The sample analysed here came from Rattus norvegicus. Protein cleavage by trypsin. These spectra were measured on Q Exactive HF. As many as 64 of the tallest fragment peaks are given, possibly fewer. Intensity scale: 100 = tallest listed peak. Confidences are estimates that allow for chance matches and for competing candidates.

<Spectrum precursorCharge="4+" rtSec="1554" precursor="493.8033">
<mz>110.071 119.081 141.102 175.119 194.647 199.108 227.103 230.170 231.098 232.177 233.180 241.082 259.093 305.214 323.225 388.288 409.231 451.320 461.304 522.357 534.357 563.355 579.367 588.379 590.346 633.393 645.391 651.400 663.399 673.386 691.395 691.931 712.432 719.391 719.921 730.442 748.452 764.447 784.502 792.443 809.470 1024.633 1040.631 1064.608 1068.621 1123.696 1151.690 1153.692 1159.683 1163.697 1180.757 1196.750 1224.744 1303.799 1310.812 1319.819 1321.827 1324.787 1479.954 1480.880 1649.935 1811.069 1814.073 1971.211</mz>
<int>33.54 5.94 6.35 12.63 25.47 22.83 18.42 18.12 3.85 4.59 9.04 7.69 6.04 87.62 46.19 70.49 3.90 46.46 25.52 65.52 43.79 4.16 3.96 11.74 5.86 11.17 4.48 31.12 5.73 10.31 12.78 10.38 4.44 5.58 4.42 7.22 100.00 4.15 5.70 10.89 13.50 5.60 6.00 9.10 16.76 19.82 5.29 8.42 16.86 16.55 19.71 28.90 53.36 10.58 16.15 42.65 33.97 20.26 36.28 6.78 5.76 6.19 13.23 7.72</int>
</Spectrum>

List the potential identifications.
TK(+304.21)EEK(+304.21)PEAK(+304.21)
Reliability: confident
Other possibilities: none in contention

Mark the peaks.
305.21 (whole tag), 451.32 (y1), 522.36 (y2), 534.36 (b2), 633.39 (y3-18), 645.39 (b3-18), 651.40 (y3), 663.40 (b3), 673.39 (K(+304.21)EE-18 internal), 691.40 (K(+304.21)EE internal), 719.92 (y7(2+)), 730.44 (y4-18), 748.45 (y4), 764.45 (a4), 792.44 (b4), 1123.70 (K(+304.21)EEK(+304.21) internal), 1180.76 (y5), 1196.75 (a5), 1224.74 (b5)

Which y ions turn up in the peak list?
y1, y2, y3, y4, y5 and y7.

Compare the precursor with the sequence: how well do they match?
Computed m/z 493.8028, giving +0.9 ppm error.